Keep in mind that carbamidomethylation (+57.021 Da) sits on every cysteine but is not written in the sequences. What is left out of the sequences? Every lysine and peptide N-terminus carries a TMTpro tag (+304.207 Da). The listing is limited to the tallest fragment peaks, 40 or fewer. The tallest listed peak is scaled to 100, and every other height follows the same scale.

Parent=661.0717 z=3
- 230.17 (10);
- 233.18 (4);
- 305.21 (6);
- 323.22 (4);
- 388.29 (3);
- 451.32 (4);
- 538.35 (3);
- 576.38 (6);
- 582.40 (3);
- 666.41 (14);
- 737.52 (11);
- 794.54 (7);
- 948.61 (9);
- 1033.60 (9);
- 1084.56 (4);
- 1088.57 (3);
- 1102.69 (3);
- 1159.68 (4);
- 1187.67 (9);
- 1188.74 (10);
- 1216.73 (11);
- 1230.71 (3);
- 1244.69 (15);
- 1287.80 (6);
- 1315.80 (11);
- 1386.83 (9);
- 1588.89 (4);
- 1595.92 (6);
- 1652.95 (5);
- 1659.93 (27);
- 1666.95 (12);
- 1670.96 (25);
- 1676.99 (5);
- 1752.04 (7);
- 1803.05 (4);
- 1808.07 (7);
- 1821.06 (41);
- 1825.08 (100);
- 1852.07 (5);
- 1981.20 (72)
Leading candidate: KGPGPGGGVAGSK
Estimated confidence: 0.99
Modifications: only the fixed ones | Precursor error: -0.3 ppm | Matched intensity: 42% | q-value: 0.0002 | Observed mass: 1980.193 Da | Order not shown by the fragments: P3-G4, P5-G6
What each peak is: precursor (1981.20), y_12 (1244.69), y_4 (666.41), b_8 (1216.73), b_1 (737.52), b_9 (1315.80), a_8 (1188.74), y_11 (1187.67), b_4 (948.61), y_9 (1033.60), b_10 (1386.83), b_2 (794.54), a_9 (1287.80), intact tag (305.21), y_1 (451.32), b_6 (1102.69), y_2 (538.35)

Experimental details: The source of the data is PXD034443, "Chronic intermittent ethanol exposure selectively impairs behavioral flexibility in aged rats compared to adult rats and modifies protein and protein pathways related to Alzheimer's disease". The biological source of the sample is Rattus norvegicus. Conditions of this sample: material: hippocampus; time: young adult (8 weeks old at start); tmt mix: ethanol gavage and water gavage rats; fraction: 16. Digested with trypsin. The mass spectrometer used for acquisition was Q Exactive HF.